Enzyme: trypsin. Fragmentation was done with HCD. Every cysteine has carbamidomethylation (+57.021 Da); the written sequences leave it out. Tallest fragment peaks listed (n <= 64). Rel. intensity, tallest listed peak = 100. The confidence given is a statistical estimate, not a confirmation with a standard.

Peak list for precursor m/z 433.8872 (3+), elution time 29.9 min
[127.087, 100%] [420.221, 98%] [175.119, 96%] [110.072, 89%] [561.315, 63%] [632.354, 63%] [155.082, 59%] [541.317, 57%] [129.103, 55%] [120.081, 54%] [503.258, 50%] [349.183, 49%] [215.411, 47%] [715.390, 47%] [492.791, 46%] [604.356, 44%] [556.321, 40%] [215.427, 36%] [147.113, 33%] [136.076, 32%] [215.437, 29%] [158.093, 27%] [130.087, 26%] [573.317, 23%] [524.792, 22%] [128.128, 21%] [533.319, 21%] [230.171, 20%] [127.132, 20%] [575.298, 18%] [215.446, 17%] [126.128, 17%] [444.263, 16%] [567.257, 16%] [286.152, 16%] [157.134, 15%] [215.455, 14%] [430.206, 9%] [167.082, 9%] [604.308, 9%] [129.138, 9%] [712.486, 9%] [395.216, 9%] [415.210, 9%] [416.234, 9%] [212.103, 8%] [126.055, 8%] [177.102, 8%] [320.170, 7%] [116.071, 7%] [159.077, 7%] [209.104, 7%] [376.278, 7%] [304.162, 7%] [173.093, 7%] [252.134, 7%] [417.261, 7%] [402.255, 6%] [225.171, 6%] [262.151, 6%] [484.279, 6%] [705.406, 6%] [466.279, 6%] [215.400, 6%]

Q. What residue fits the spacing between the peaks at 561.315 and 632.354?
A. The peaks are 71.039 apart, matching alanine (A) with residue mass 71.037.

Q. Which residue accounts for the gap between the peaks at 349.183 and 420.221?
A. Delta = 71.038; match: alanine (A) (residue mass 71.037).

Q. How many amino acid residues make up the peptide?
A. It has 12 residues.

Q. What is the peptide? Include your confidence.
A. RLFSGATM[Oxidation]ASSR
How sure: 0.99
Other candidates: none close

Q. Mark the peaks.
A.
127.087,b2-NH3 2+
420.221,y4
175.119,y1
561.315,b5
632.354,b6
120.081,imm(F)
503.258,y5-CH4SO
349.183,y3
715.390,b7-H2O
604.356,a6
158.093,y1-NH3
533.319,a5
567.257,y5
604.308,y6-CH4SO
417.261,b3
262.151,y2

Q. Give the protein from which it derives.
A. Mitochondrial dicarboxylate carrier (SLC25A10, Q9UBX3, Homo sapiens), residues 159 to 170 (shared; other genes: 1).

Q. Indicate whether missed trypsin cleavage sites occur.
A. 1, on the C-terminal side of R1.